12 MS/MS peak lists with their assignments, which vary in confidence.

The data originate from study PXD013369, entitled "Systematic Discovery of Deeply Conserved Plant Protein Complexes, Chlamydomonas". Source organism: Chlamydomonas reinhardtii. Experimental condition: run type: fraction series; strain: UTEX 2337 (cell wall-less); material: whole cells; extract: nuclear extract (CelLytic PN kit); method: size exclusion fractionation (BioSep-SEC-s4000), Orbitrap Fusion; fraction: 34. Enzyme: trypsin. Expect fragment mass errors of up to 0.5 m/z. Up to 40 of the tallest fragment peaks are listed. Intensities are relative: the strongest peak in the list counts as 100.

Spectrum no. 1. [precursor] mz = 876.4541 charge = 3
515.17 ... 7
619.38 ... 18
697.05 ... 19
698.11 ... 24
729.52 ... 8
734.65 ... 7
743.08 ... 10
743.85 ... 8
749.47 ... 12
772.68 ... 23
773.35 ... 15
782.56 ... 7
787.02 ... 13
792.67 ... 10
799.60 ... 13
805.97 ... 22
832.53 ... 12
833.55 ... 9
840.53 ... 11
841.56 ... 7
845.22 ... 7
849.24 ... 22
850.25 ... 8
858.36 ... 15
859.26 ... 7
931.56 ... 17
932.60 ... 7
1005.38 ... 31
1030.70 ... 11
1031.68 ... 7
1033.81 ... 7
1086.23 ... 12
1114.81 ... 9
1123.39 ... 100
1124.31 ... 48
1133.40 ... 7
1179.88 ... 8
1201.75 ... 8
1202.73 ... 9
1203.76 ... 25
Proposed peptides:
- GLVIPAQGTRDDNM(ox)IVVNVGAQSTR [probable, 90%]
Annotation:
515.17 ... 7 <?>
619.38 ... 18 <y6>
697.05 ... 19 <?>
698.11 ... 24 <?>
729.52 ... 8 <?>
734.65 ... 7 <?>
743.08 ... 10 <b14^2>
743.85 ... 8 <?>
749.47 ... 12 <y21^3>
772.68 ... 23 <?>
773.35 ... 15 <?>
782.56 ... 7 <?>
787.02 ... 13 <y22^3>
792.67 ... 10 <?>
799.60 ... 13 <b15^2>
805.97 ... 22 <?>
832.53 ... 12 <y8>
833.55 ... 9 <?>
840.53 ... 11 <?>
841.56 ... 7 <?>
845.22 ... 7 <?>
849.24 ... 22 <b16^2>
850.25 ... 8 <?>
858.36 ... 15 <?>
859.26 ... 7 <?>
931.56 ... 17 <y9>
932.60 ... 7 <y9+i>
1005.38 ... 31 <b19^2>
1030.70 ... 11 <y10>
1031.68 ... 7 <y10+i>
1033.81 ... 7 <b20^2>
1086.23 ... 12 <?>
1114.81 ... 9 <?>
1123.39 ... 100 <y21^2>
1124.31 ... 48 <?>
1133.40 ... 7 <b22^2>
1179.88 ... 8 <y22^2>
1201.75 ... 8 <?>
1202.73 ... 9 <?>
1203.76 ... 25 <?>

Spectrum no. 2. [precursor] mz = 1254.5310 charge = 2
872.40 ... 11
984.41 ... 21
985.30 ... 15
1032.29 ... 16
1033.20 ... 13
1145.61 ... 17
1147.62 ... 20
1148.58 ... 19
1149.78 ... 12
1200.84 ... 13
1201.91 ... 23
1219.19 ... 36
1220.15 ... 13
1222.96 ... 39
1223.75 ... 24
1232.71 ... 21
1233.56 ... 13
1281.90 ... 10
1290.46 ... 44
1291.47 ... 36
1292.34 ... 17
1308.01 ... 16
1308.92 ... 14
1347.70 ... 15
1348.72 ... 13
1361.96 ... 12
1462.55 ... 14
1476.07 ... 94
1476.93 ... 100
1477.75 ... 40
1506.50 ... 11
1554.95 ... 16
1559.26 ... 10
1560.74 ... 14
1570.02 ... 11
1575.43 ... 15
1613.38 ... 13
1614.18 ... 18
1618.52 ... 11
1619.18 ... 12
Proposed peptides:
- FAAIESGQEVEDSGSEDAFGGYSR [probable, 90%]
Protein's organism: Chlamydomonas reinhardtii
Annotation:
872.40 ... 11 <y8>
984.41 ... 21 <?>
985.30 ... 15 <?>
1032.29 ... 16 <?>
1033.20 ... 13 <?>
1145.61 ... 17 <y11>
1147.62 ... 20 <?>
1148.58 ... 19 <?>
1149.78 ... 12 <?>
1200.84 ... 13 <?>
1201.91 ... 23 <?>
1219.19 ... 36 <?>
1220.15 ... 13 <?>
1222.96 ... 39 <?>
1223.75 ... 24 <?>
1232.71 ... 21 <y12>
1233.56 ... 13 <y12+i>
1281.90 ... 10 <?>
1290.46 ... 44 <?>
1291.47 ... 36 <?>
1292.34 ... 17 <?>
1308.01 ... 16 <?>
1308.92 ... 14 <?>
1347.70 ... 15 <y13>
1348.72 ... 13 <y13+i>
1361.96 ... 12 <?>
1462.55 ... 14 <?>
1476.07 ... 94 <?>
1476.93 ... 100 <y14>
1477.75 ... 40 <y14+i>
1506.50 ... 11 <?>
1554.95 ... 16 <?>
1559.26 ... 10 <?>
1560.74 ... 14 <?>
1570.02 ... 11 <?>
1575.43 ... 15 <?>
1613.38 ... 13 <?>
1614.18 ... 18 <?>
1618.52 ... 11 <?>
1619.18 ... 12 <?>

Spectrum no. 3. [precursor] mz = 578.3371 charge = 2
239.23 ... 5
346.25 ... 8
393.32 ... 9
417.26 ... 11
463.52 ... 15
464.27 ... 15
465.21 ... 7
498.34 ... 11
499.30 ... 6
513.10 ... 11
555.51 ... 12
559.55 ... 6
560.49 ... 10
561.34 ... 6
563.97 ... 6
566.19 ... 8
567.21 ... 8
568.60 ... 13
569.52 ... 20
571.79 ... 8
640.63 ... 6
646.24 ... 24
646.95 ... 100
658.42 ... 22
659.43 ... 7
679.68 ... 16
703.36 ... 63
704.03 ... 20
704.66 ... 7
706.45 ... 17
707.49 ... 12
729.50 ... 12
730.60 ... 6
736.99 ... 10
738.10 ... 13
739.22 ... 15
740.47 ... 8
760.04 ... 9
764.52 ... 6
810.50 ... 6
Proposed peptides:
- LAELAGALAAQK [probable, 90%]
Annotation:
239.23 ... 5 <?>
346.25 ... 8 <y3>
393.32 ... 9 <?>
417.26 ... 11 <y4>
463.52 ... 15 <?>
464.27 ... 15 <?>
465.21 ... 7 <?>
498.34 ... 11 <b5>
499.30 ... 6 <?>
513.10 ... 11 <?>
555.51 ... 12 <?>
559.55 ... 6 <?>
560.49 ... 10 <?>
561.34 ... 6 <?>
563.97 ... 6 <?>
566.19 ... 8 <?>
567.21 ... 8 <?>
568.60 ... 13 <?>
569.52 ... 20 <precursor-18^2>
571.79 ... 8 <?>
640.63 ... 6 <?>
646.24 ... 24 <?>
646.95 ... 100 <?>
658.42 ... 22 <y7>
659.43 ... 7 <y7+i>
679.68 ... 16 <?>
703.36 ... 63 <?>
704.03 ... 20 <?>
704.66 ... 7 <?>
706.45 ... 17 <?>
707.49 ... 12 <?>
729.50 ... 12 <y8>
730.60 ... 6 <y8+i>
736.99 ... 10 <?>
738.10 ... 13 <?>
739.22 ... 15 <?>
740.47 ... 8 <?>
760.04 ... 9 <?>
764.52 ... 6 <?>
810.50 ... 6 <b9>

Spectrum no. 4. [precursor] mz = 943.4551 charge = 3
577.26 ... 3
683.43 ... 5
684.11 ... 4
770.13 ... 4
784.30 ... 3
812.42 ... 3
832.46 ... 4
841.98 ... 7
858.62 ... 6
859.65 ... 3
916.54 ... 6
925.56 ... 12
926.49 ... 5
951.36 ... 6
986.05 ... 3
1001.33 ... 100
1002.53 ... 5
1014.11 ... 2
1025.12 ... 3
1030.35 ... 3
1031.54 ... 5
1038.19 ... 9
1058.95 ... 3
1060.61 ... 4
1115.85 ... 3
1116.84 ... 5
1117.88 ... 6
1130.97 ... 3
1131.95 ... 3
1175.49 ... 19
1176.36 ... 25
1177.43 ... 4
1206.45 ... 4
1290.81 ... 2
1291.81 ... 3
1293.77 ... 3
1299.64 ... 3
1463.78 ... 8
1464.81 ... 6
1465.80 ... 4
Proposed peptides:
- RYPSQILPGQLYLGDWEHAADNER [uncertain, 60%]
- something unlisted [uncertain, 40%]
Annotation:
577.26 ... 3 <?>
683.43 ... 5 <?>
684.11 ... 4 <?>
770.13 ... 4 <?>
784.30 ... 3 <?>
812.42 ... 3 <y7>
832.46 ... 4 <?>
841.98 ... 7 <?>
858.62 ... 6 <b7>
859.65 ... 3 <b7+i>
916.54 ... 6 <?>
925.56 ... 12 <?>
926.49 ... 5 <?>
951.36 ... 6 <?>
986.05 ... 3 <y17^2>
1001.33 ... 100 <?>
1002.53 ... 5 <?>
1014.11 ... 2 <?>
1025.12 ... 3 <?>
1030.35 ... 3 <?>
1031.54 ... 5 <?>
1038.19 ... 9 <?>
1058.95 ... 3 <?>
1060.61 ... 4 <?>
1115.85 ... 3 <?>
1116.84 ... 5 <?>
1117.88 ... 6 <?>
1130.97 ... 3 <?>
1131.95 ... 3 <?>
1175.49 ... 19 <?>
1176.36 ... 25 <?>
1177.43 ... 4 <?>
1206.45 ... 4 <?>
1290.81 ... 2 <?>
1291.81 ... 3 <?>
1293.77 ... 3 <?>
1299.64 ... 3 <y11>
1463.78 ... 8 <?>
1464.81 ... 6 <?>
1465.80 ... 4 <?>

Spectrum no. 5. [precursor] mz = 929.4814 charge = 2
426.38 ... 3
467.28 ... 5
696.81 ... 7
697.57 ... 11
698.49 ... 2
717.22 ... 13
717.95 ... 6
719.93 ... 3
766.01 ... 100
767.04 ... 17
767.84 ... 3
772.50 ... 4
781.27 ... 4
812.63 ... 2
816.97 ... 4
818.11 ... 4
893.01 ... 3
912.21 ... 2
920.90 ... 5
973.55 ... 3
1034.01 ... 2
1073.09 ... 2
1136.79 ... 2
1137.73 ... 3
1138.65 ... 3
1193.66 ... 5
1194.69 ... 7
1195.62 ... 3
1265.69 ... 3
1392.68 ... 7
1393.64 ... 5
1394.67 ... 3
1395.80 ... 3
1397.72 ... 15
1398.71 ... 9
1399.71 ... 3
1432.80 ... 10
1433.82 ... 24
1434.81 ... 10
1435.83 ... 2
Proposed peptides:
- LIAQPAAGYNNIDVEAAK [probable, 90%]
Protein's organism: Chlamydomonas reinhardtii
Annotation:
426.38 ... 3 <b4>
467.28 ... 5 <?>
696.81 ... 7 <?>
697.57 ... 11 <?>
698.49 ... 2 <?>
717.22 ... 13 <y14^2>
717.95 ... 6 <?>
719.93 ... 3 <?>
766.01 ... 100 <?>
767.04 ... 17 <?>
767.84 ... 3 <?>
772.50 ... 4 <?>
781.27 ... 4 <?>
812.63 ... 2 <?>
816.97 ... 4 <?>
818.11 ... 4 <?>
893.01 ... 3 <?>
912.21 ... 2 <?>
920.90 ... 5 <?>
973.55 ... 3 <y9>
1034.01 ... 2 <?>
1073.09 ... 2 <?>
1136.79 ... 2 <?>
1137.73 ... 3 <?>
1138.65 ... 3 <?>
1193.66 ... 5 <y11>
1194.69 ... 7 <?>
1195.62 ... 3 <?>
1265.69 ... 3 <?>
1392.68 ... 7 <?>
1393.64 ... 5 <?>
1394.67 ... 3 <?>
1395.80 ... 3 <?>
1397.72 ... 15 <?>
1398.71 ... 9 <?>
1399.71 ... 3 <?>
1432.80 ... 10 <y14>
1433.82 ... 24 <?>
1434.81 ... 10 <?>
1435.83 ... 2 <?>

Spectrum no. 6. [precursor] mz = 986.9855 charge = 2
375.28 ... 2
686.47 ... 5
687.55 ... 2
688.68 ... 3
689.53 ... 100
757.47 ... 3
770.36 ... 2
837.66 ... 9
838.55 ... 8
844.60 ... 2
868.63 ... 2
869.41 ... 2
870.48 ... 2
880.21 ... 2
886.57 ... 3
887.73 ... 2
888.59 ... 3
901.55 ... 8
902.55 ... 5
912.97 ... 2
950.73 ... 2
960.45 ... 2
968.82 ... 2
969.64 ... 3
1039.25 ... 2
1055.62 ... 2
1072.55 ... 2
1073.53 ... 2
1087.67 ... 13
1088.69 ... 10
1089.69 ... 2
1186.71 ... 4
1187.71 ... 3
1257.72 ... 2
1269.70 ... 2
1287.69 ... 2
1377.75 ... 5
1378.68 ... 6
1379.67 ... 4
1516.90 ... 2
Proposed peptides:
- VDGWSGNAVWGSAPTIVEK [secure, 99%]
Protein's organism: Chlamydomonas reinhardtii
Annotation:
375.28 ... 2 <y3>
686.47 ... 5 <y6>
687.55 ... 2 <y6+i>
688.68 ... 3 <?>
689.53 ... 100 <?>
757.47 ... 3 <y7>
770.36 ... 2 <b8-17>
837.66 ... 9 <?>
838.55 ... 8 <?>
844.60 ... 2 <y8>
868.63 ... 2 <?>
869.41 ... 2 <b9-17>
870.48 ... 2 <b9-17+i>
880.21 ... 2 <y17^2>
886.57 ... 3 <b9>
887.73 ... 2 <?>
888.59 ... 3 <?>
901.55 ... 8 <y9>
902.55 ... 5 <y9+i>
912.97 ... 2 <?>
950.73 ... 2 <?>
960.45 ... 2 <?>
968.82 ... 2 <?>
969.64 ... 3 <?>
1039.25 ... 2 <?>
1055.62 ... 2 <b10-17>
1072.55 ... 2 <b10>
1073.53 ... 2 <?>
1087.67 ... 13 <y10>
1088.69 ... 10 <y10+i>
1089.69 ... 2 <?>
1186.71 ... 4 <y11>
1187.71 ... 3 <y11+i>
1257.72 ... 2 <?>
1269.70 ... 2 <b13-18>
1287.69 ... 2 <b13>
1377.75 ... 5 <?>
1378.68 ... 6 <?>
1379.67 ... 4 <?>
1516.90 ... 2 <?>

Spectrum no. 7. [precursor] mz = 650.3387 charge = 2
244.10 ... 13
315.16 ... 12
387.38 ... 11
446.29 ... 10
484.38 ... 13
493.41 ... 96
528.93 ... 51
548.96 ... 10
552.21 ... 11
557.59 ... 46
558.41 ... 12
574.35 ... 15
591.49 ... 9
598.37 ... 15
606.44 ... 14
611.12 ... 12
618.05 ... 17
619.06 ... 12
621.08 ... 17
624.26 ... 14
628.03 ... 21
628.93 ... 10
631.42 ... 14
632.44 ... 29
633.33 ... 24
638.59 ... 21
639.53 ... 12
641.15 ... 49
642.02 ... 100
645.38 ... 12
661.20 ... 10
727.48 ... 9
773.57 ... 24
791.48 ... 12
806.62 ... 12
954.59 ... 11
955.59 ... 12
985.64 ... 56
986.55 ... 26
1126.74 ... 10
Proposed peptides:
- WGAPDKAQGITR [secure, 99%]
Protein's organism: Chlamydomonas reinhardtii
Annotation:
244.10 ... 13 <b2>
315.16 ... 12 <b3>
387.38 ... 11 <y7^2>
446.29 ... 10 <y4>
484.38 ... 13 <?>
493.41 ... 96 <y9^2>
528.93 ... 51 <y10^2>
548.96 ... 10 <?>
552.21 ... 11 <?>
557.59 ... 46 <y11^2>
558.41 ... 12 <?>
574.35 ... 15 <y5>
591.49 ... 9 <?>
598.37 ... 15 <?>
606.44 ... 14 <?>
611.12 ... 12 <?>
618.05 ... 17 <?>
619.06 ... 12 <?>
621.08 ... 17 <?>
624.26 ... 14 <?>
628.03 ... 21 <?>
628.93 ... 10 <?>
631.42 ... 14 <?>
632.44 ... 29 <?>
633.33 ... 24 <?>
638.59 ... 21 <?>
639.53 ... 12 <?>
641.15 ... 49 <precursor-18^2>
642.02 ... 100 <?>
645.38 ... 12 <y6>
661.20 ... 10 <?>
727.48 ... 9 <?>
773.57 ... 24 <y7>
791.48 ... 12 <?>
806.62 ... 12 <?>
954.59 ... 11 <?>
955.59 ... 12 <?>
985.64 ... 56 <y9>
986.55 ... 26 <y9+i>
1126.74 ... 10 <?>

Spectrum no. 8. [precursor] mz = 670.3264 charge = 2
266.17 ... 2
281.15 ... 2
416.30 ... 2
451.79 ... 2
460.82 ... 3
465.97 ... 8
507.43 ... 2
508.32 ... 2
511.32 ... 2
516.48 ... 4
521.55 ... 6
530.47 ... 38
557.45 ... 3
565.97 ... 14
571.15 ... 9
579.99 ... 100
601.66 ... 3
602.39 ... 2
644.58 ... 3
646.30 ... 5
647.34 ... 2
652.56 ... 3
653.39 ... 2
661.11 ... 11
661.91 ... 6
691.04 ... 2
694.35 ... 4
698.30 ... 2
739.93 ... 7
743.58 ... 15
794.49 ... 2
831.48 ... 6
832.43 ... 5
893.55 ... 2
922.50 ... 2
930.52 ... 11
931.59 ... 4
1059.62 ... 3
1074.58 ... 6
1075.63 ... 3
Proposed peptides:
- HKNQWHVEVY [secure, 99%]
Annotation:
266.17 ... 2 <b2>
281.15 ... 2 <y2>
416.30 ... 2 <?>
451.79 ... 2 <?>
460.82 ... 3 <?>
465.97 ... 8 <b7^2>
507.43 ... 2 <?>
508.32 ... 2 <b4>
511.32 ... 2 <?>
516.48 ... 4 <?>
521.55 ... 6 <?>
530.47 ... 38 <b8^2>
557.45 ... 3 <?>
565.97 ... 14 <?>
571.15 ... 9 <?>
579.99 ... 100 <b9^2>
601.66 ... 3 <?>
602.39 ... 2 <?>
644.58 ... 3 <?>
646.30 ... 5 <y5>
647.34 ... 2 <y5+i>
652.56 ... 3 <?>
653.39 ... 2 <?>
661.11 ... 11 <precursor-18^2>
661.91 ... 6 <?>
691.04 ... 2 <?>
694.35 ... 4 <b5>
698.30 ... 2 <?>
739.93 ... 7 <?>
743.58 ... 15 <?>
794.49 ... 2 <?>
831.48 ... 6 <b6>
832.43 ... 5 <?>
893.55 ... 2 <?>
922.50 ... 2 <?>
930.52 ... 11 <b7>
931.59 ... 4 <b7+i>
1059.62 ... 3 <b8>
1074.58 ... 6 <y8>
1075.63 ... 3 <y8+i>

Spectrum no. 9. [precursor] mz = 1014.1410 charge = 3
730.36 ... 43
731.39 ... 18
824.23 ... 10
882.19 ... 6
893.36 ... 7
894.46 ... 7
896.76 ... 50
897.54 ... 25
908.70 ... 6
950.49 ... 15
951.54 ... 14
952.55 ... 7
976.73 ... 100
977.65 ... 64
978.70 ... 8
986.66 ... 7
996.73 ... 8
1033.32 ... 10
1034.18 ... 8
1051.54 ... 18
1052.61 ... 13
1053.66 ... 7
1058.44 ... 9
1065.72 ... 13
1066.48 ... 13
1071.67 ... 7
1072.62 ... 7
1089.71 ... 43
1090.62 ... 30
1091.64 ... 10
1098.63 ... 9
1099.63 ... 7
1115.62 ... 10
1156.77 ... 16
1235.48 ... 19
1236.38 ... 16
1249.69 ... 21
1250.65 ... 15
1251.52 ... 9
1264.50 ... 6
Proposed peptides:
- VEYTELQILC(cam)PQTIDSVTGYPMDDPR [probable, 90%]
Annotation:
730.36 ... 43 <y6>
731.39 ... 18 <y6+i>
824.23 ... 10 <?>
882.19 ... 6 <?>
893.36 ... 7 <y7>
894.46 ... 7 <?>
896.76 ... 50 <y16^2>
897.54 ... 25 <?>
908.70 ... 6 <?>
950.49 ... 15 <y8>
951.54 ... 14 <?>
952.55 ... 7 <?>
976.73 ... 100 <y17^2>
977.65 ... 64 <?>
978.70 ... 8 <?>
986.66 ... 7 <b17-18^2>
996.73 ... 8 <?>
1033.32 ... 10 <y18^2>
1034.18 ... 8 <?>
1051.54 ... 18 <y9>
1052.61 ... 13 <y9+i>
1053.66 ... 7 <?>
1058.44 ... 9 <?>
1065.72 ... 13 <b19-18^2>
1066.48 ... 13 <?>
1071.67 ... 7 <b9-18>
1072.62 ... 7 <?>
1089.71 ... 43 <y19^2 or b9>
1090.62 ... 30 <?>
1091.64 ... 10 <?>
1098.63 ... 9 <?>
1099.63 ... 7 <?>
1115.62 ... 10 <?>
1156.77 ... 16 <?>
1235.48 ... 19 <?>
1236.38 ... 16 <?>
1249.69 ... 21 <b10>
1250.65 ... 15 <b10+i>
1251.52 ... 9 <?>
1264.50 ... 6 <?>

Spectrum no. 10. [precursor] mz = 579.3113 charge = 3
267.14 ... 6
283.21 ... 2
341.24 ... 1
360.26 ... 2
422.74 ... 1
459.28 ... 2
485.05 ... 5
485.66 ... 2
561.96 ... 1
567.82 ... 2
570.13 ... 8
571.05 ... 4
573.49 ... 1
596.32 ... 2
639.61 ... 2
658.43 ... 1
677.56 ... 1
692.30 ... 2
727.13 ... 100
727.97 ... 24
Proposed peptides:
- VRFAPSPTGNLHVGGAR [probable, 90%]
Protein's organism: Chlamydomonas reinhardtii
Annotation: no assignments

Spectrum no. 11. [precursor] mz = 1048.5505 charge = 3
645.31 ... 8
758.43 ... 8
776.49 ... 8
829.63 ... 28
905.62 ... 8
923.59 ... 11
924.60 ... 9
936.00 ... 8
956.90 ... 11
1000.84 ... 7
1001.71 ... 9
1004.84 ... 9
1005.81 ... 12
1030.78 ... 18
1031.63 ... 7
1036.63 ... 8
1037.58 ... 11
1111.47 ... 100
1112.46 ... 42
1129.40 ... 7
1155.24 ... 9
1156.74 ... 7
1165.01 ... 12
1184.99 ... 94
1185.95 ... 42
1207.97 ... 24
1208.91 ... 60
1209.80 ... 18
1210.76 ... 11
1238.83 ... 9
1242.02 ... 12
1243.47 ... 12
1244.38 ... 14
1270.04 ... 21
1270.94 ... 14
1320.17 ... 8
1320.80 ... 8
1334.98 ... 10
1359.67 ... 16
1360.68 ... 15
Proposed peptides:
- SFLEEGLFMPTQQAIAAAGGAPKPTQITIR [uncertain, 60%]
- something unlisted [uncertain, 40%]
Annotation:
645.31 ... 8 <b6-18>
758.43 ... 8 <b7-18>
776.49 ... 8 <b7>
829.63 ... 28 <?>
905.62 ... 8 <?>
923.59 ... 11 <b8>
924.60 ... 9 <b8+i>
936.00 ... 8 <?>
956.90 ... 11 <?>
1000.84 ... 7 <?>
1001.71 ... 9 <b20-18^2>
1004.84 ... 9 <?>
1005.81 ... 12 <?>
1030.78 ... 18 <?>
1031.63 ... 7 <?>
1036.63 ... 8 <?>
1037.58 ... 11 <?>
1111.47 ... 100 <y22^2>
1112.46 ... 42 <?>
1129.40 ... 7 <?>
1155.24 ... 9 <?>
1156.74 ... 7 <?>
1165.01 ... 12 <?>
1184.99 ... 94 <y23^2>
1185.95 ... 42 <?>
1207.97 ... 24 <?>
1208.91 ... 60 <?>
1209.80 ... 18 <?>
1210.76 ... 11 <?>
1238.83 ... 9 <y12>
1242.02 ... 12 <?>
1243.47 ... 12 <?>
1244.38 ... 14 <?>
1270.04 ... 21 <y25^2>
1270.94 ... 14 <?>
1320.17 ... 8 <?>
1320.80 ... 8 <?>
1334.98 ... 10 <?>
1359.67 ... 16 <?>
1360.68 ... 15 <?>

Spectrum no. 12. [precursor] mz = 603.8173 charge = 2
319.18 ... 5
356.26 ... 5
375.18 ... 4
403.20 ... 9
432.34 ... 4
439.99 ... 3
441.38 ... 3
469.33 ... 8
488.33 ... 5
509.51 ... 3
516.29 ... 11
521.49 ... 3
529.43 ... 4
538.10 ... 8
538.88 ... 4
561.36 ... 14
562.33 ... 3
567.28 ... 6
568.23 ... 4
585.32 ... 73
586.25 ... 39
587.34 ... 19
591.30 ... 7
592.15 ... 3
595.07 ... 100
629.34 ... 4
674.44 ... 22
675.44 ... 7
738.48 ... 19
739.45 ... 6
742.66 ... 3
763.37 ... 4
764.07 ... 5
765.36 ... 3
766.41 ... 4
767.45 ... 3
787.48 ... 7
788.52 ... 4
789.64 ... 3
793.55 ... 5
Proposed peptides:
- QGSFLLEDGLK [probable, 90%]
Protein's organism: Chlamydomonas reinhardtii
Annotation:
319.18 ... 5 <?>
356.26 ... 5 <?>
375.18 ... 4 <?>
403.20 ... 9 <b4-17>
432.34 ... 4 <y4>
439.99 ... 3 <?>
441.38 ... 3 <?>
469.33 ... 8 <?>
488.33 ... 5 <?>
509.51 ... 3 <?>
516.29 ... 11 <b5-17>
521.49 ... 3 <?>
529.43 ... 4 <?>
538.10 ... 8 <?>
538.88 ... 4 <?>
561.36 ... 14 <y5>
562.33 ... 3 <y5+i>
567.28 ... 6 <?>
568.23 ... 4 <?>
585.32 ... 73 <?>
586.25 ... 39 <?>
587.34 ... 19 <?>
591.30 ... 7 <?>
592.15 ... 3 <?>
595.07 ... 100 <precursor-18^2>
629.34 ... 4 <b6-17>
674.44 ... 22 <y6>
675.44 ... 7 <y6+i>
738.48 ... 19 <?>
739.45 ... 6 <?>
742.66 ... 3 <?>
763.37 ... 4 <?>
764.07 ... 5 <?>
765.36 ... 3 <?>
766.41 ... 4 <?>
767.45 ... 3 <?>
787.48 ... 7 <y7>
788.52 ... 4 <y7+i>
789.64 ... 3 <?>
793.55 ... 5 <?>